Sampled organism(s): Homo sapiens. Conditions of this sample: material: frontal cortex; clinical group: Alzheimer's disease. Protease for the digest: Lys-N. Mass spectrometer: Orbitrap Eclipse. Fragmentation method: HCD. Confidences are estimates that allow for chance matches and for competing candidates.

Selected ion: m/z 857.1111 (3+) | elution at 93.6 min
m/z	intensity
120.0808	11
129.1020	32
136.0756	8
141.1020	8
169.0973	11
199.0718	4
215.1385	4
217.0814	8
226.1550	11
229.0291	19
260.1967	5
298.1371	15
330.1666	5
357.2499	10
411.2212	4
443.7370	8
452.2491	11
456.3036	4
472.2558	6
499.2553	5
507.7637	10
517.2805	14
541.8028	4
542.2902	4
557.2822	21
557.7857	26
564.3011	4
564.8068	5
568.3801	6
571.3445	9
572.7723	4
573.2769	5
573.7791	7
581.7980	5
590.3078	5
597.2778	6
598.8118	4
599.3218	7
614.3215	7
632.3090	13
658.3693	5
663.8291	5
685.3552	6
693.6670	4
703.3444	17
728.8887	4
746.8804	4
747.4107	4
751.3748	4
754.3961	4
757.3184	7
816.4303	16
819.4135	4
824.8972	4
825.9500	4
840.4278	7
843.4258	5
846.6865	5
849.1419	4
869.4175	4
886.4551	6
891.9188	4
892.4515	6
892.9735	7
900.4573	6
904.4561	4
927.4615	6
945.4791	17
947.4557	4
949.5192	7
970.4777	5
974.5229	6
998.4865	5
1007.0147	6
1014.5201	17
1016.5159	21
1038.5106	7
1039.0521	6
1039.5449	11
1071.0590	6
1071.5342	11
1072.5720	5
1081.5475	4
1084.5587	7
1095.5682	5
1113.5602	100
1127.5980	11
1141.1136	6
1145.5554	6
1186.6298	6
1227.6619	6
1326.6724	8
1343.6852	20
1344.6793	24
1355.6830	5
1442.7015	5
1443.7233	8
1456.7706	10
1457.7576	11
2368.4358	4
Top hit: KTLDLSNNQLSEIPAELADC[Carbamidomethyl]PKL
Certainty: 0.99
Modified residues: carbamidomethylation on C20
Formula: C110H185N29O39S
Precursor mass error: +0.4 ppm
Bond coverage: 16 of 22
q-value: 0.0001
Protein: Leucine-rich repeat-containing protein 47 (LRRC47, Q8N1G4)
Location: 205-227
Species: Homo sapiens
Neutral mass: 2568.311 Da
Residues whose order the peaks leave open: K1-L5, K22-L23
What each peak is: 1113.5602: y10; 557.7857: y10++ M+1; 1344.6793: b12 M+1; 557.2822: y10++; 1016.5159: y9; 1343.6852: b12; 703.3444: y6; 1014.5201: b9; 945.4791: y8; 816.4303: y7; 298.1371: int. PAE; 517.2805: y4; 632.3090: y5; 1127.5980: b10; 226.1550: int. PK; 169.0973: int. PA; 507.7637: b9++; 357.2499: y3; 1456.7706: b13; 571.3445: b5; 141.1020: int. PA-CO; 217.0814: int. SE; 443.7370: b8++; 1326.6724: b12-NH3; 927.4615: y8-H2O; 886.4551: b8; 658.3693: b6; 564.8068: b10++ M+1; 663.8291: b12-NH3++; 499.2553: b9-NH3++; 1442.7015: y13; 260.1967: y2; 1095.5682: y10-H2O; 998.4865: y9-H2O; 330.1666: int. TLD; 1355.6830: y12; 215.1385: int. TL; 564.3011: b10++; 947.4557: y17-H2O++; 411.2212: int. EIPA; 598.8118: b11-H2O++; 199.0718: int. SE-H2O; 728.8887: b13++; 754.3961: b7-H2O